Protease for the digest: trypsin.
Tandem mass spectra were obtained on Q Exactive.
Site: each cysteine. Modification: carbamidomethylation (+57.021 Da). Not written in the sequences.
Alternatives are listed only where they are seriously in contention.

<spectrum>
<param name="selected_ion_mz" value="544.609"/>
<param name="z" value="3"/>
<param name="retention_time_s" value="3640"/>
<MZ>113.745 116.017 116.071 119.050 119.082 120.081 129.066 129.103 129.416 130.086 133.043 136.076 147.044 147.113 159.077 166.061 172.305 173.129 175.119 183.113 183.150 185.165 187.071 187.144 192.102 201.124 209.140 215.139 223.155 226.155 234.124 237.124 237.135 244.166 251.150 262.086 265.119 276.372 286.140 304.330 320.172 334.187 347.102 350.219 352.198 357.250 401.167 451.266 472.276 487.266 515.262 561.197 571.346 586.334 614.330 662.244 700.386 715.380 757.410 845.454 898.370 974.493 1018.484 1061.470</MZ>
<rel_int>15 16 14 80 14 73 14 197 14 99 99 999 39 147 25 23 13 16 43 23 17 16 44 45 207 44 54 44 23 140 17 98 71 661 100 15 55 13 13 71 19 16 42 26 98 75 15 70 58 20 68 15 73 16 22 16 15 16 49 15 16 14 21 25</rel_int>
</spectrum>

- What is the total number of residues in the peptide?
  Length: 14 residues.

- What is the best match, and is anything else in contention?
  YTIHVTCGEVDIPK
Match probability: 0.99
Could also be: nothing close

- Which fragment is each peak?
  136.076 immonium Y | 244.166 y2 | 129.103 y1-H2O | 147.113 y1 | 226.155 y2-H2O | 251.150 int IH | 133.043 immonium C(cam) | 130.086 y1-NH3 | 352.198 int TIH | 237.124 a2 | 357.250 y3 | 571.346 y5 | 237.135 int HV | 451.266 int TIHV | 515.262 b4 | 472.276 y4 | 265.119 b2 | 209.140 int HV-CO | 757.410 y7 | 187.144 int TI-CO | 187.071 int GE | 201.124 int VT | 215.139 int TI | 347.102 int CGE | 350.219 int IHV | 159.077 int GE-CO | 1061.470 b9 | 183.113 int VT-H2O | 223.155 int IH-CO | 614.330 b5 | 1018.484 y9 | 487.266 a4 | 173.129 int VT-CO | 586.334 a5 | 334.187 int TIH-H2O | 715.380 b6 | 262.086 int TC | 401.167 int GEVD | 700.386 y6 | 286.140 int GEV

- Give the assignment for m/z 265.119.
  At m/z 265.119: b2, corresponding to the first 2 residues (YT), charge 1+.

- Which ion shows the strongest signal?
  The annotation at m/z 136.076 is immonium Y, which stands for the immonium ion of tyrosine.

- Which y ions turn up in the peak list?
  y1, y2, y3, y4, y5, y6, y7 and y9.

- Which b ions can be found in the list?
  b2, b4, b5, b6 and b9.